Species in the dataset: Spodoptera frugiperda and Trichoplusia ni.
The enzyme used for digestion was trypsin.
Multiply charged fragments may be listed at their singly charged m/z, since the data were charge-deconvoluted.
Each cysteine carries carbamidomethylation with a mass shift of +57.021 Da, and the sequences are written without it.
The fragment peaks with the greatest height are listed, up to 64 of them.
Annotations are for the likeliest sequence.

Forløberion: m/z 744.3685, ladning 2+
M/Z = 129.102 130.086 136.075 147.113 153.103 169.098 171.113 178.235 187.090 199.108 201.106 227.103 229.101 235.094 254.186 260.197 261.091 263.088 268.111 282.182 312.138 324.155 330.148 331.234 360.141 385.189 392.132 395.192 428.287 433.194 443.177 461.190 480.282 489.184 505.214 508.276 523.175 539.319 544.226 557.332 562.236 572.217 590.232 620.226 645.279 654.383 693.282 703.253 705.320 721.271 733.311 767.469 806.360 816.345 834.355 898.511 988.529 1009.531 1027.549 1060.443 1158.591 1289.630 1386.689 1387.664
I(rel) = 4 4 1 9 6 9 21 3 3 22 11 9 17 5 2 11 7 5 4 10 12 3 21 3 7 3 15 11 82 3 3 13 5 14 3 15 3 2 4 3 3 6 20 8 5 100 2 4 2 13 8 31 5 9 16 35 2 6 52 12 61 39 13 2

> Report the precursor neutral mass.
1486.722 Da = 2 × (m/z − 1.00728).

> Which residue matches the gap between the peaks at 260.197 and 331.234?
They sit 71.037 apart, and that matches alanine (A) (residue mass 71.037).

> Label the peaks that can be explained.
- 129.102: y1-H2O
- 130.086: y1-NH3
- 147.113: y1
- 169.098: int. PA
- 171.113: a2
- 199.108: b2
- 201.106: int. PM-CO
- 227.103: int. PE
- 229.101: int. PM
- 235.094: int. MM-CO
- 260.197: y2
- 261.091: int. ME
- 263.088: int. MM
- 282.182: int. PAI
- 312.138: b3-H2O
- 324.155: int. PEP
- 330.148: b3
- 331.234: y3
- 360.141: int. PMM
- 392.132: int. MME
- 395.192: int. PEPA
- 428.287: y4
- 433.194: a4
- 443.177: b4-H2O
- 461.190: b4
- 489.184: int. PMME
- 505.214: int. MEML
- 508.276: int. PEPAI
- 523.175: int. MMEM
- 539.319: y5-H2O
- 557.332: y5
- 562.236: a5
- 572.217: b5-H2O
- 590.232: b5
- 620.226: int. PMMEM
- 654.383: y6
- 693.282: a6
- 721.271: b6
- 733.311: int. PMMEML
- 767.469: y7
- 806.360: a7
- 816.345: b7-H2O
- 834.355: b7
- 898.511: y8
- 1009.531: y9-H2O
- 1027.549: y9
- 1060.443: b9
- 1158.591: y10
- 1289.630: y11
- 1386.689: y12

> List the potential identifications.
TPMMEMLPEPAIK (99%)

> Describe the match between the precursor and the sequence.
The error is -0.6 ppm relative to the theoretical m/z of 744.3690.